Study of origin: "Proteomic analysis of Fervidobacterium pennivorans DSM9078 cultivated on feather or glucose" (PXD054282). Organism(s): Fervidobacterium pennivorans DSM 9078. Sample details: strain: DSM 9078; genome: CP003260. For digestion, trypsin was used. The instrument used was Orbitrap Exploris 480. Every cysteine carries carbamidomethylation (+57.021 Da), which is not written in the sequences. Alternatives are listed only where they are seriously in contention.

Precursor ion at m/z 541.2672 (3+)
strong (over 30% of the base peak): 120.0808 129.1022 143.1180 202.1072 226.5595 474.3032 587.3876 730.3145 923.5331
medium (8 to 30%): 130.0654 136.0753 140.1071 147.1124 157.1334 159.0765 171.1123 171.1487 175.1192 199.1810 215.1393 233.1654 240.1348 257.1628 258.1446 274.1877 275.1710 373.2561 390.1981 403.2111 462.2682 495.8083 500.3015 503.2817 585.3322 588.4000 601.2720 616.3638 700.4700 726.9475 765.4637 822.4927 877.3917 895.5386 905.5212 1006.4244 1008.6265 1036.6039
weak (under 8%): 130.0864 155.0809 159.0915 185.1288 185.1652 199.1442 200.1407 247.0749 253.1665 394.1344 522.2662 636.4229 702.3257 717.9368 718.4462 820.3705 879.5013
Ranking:
  EREWEFEIIDQK - 99%
Modifications: none | Formula: C73H108N18O24 | Explained intensity: 29% | Backbone bonds with an ion: 7 of 11 | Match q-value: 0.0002 | From protein: Family 31 glycosyl hydrolase, alpha-glucosidase (Ferpe_1831, H9UED9) | Observed mass: 1620.780 Da | Order not fixed by the main ion series: E1-W4, F6-E7
Peak annotations: y1 +K = 147.1124; y2 +Q = 275.1710; y3 +D = 390.1981; y4 +I = 503.2817; y5 +I = 616.3638; b4 = 601.2720; b5 +E = 730.3145; b7 +FE = 1006.4244; y1-H2O = 129.1022; y1-NH3 = 130.0864; y2-H2O = 257.1628; y2-NH3 = 258.1446; immonium F = 120.0808; immonium W = 159.0915
Further peaks fit a co-eluting peptide: AVLRPVEGTILTVVR/3 at m/z 541.67, with b2 = 171.1123; y1 = 175.1192; y2 = 274.1877; y3 = 373.2561; y4 = 474.3032; y5 = 587.3876; b6 = 636.4229; y6 = 700.4700; b7 = 765.4637; b9 = 923.5331